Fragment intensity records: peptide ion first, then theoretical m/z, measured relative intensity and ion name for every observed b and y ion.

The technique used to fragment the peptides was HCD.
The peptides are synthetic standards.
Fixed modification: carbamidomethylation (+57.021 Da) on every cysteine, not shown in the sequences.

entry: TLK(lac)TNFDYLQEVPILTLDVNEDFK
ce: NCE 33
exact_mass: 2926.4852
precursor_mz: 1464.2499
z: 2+
msms:
  147.113: 471  # y1
  215.139: 400  # b2
  294.181: 370  # y2
  409.208: 249  # y3
  415.255: 543  # b3
  516.303: 206  # b4
  652.294: 623  # y5
  751.362: 503  # y6
  866.389: 556  # y7
  979.473: 319  # y8
  1080.521: 502  # y9
  1193.605: 228  # y10
  1403.742: 999  # y12
  1502.810: 305  # y13

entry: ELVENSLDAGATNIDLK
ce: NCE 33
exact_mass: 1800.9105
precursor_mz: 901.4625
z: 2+
msms:
  147.113: 468  # y1
  243.134: 999  # b2
  260.197: 292  # y2
  342.202: 347  # b3
  375.224: 293  # y3
  488.308: 232  # y4
  703.398: 322  # y6
  831.457: 413  # y8
  902.494: 595  # y9
  1017.521: 648  # y10
  1130.605: 165  # y11
  1217.637: 268  # y12
  1331.680: 352  # y13

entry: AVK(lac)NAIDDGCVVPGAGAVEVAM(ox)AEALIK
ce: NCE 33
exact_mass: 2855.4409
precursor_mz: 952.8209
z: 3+
msms:
  147.113: 297  # y1
  171.113: 72  # b2
  187.144: 16  # y3^2+
  260.197: 201  # y2
  335.200: 62  # b6^2+
  371.229: 331  # b3
  373.281: 128  # y3
  392.714: 42  # b7^2+
  431.739: 28  # y8^2+
  444.318: 259  # y4
  450.227: 66  # b8^2+
  478.738: 107  # b9^2+
  481.273: 28  # y9^2+
  485.272: 153  # b4
  556.309: 660  # b5
  573.361: 103  # y5
  644.398: 177  # y6
  669.393: 508  # b6
  771.913: 918  # y16^2+
  784.420: 163  # b7
  791.433: 201  # y7
  821.448: 85  # y17^2+
  862.470: 523  # y8
  899.447: 231  # b8
  956.468: 112  # b9
  961.539: 381  # y9
  1090.581: 583  # y10
  1189.650: 299  # y11
  1260.687: 76  # y12
  1317.708: 273  # y13
  1388.745: 46  # y14
  1445.767: 88  # y15
  1542.820: 999  # y16
  1641.888: 77  # y17

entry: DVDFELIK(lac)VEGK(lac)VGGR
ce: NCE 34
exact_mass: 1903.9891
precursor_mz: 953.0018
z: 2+
msms:
  175.119: 179  # y1
  215.103: 105  # b2
  232.140: 58  # y2
  289.162: 235  # y3
  330.130: 258  # b3
  388.230: 160  # y4
  477.198: 97  # b4
  588.346: 69  # y5
  606.241: 178  # b5
  645.368: 477  # y6
  719.325: 204  # b6
  774.410: 422  # y7
  832.409: 48  # b7
  873.479: 638  # y8
  1032.525: 30  # b8
  1073.595: 999  # y9
  1186.679: 534  # y10
  1299.763: 328  # y11
  1428.806: 175  # y12
  1575.874: 40  # y13

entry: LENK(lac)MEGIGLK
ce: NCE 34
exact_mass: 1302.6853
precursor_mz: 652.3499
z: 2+
msms:
  147.113: 324  # y1
  243.134: 552  # b2
  244.166: 14  # y5^2+
  260.197: 123  # y2
  317.218: 546  # y3
  357.177: 196  # b3
  374.207: 83  # y7^2+
  430.302: 121  # y4
  474.265: 56  # y8^2+
  487.324: 552  # y5
  531.287: 55  # y9^2+
  557.293: 103  # b4
  616.366: 554  # y6
  688.333: 46  # b5
  747.407: 999  # y7
  874.398: 27  # b7
  947.523: 323  # y8
  1061.566: 807  # y9
  1190.609: 236  # y10